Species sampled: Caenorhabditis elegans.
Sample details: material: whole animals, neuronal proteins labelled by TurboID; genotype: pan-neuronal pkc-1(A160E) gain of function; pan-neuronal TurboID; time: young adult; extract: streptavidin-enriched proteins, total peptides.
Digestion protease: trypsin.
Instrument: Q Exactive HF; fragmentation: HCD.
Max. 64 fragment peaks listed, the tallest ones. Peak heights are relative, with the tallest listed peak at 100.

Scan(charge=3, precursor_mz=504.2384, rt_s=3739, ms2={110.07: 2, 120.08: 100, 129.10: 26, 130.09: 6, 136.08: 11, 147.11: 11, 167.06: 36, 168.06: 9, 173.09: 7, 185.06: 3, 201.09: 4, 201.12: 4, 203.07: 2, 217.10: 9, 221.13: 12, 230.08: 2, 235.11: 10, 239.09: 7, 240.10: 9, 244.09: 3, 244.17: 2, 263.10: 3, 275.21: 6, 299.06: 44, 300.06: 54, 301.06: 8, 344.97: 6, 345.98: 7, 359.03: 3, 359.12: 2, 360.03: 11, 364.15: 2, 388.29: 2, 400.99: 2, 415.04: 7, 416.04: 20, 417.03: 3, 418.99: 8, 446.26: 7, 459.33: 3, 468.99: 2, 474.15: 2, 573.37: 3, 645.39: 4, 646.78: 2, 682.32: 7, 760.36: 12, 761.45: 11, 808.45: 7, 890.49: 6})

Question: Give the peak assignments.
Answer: 147.11 y1 +K, 275.21 y2 +K, 388.29 y3 +I, 459.33 y4 +A, 573.37 y5 +N, 761.45 y7 +ST, 890.49 y8 +E, 682.32 y12++, 263.10 b2 +FD, 129.10 y1-H2O, 130.09 y1-NH3, 235.11 a2, 359.12 internal DNE, 474.15 internal DDNE, 120.08 immonium F

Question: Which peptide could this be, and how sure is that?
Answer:
- FDDNEESTNAIKK (prob. 0.99)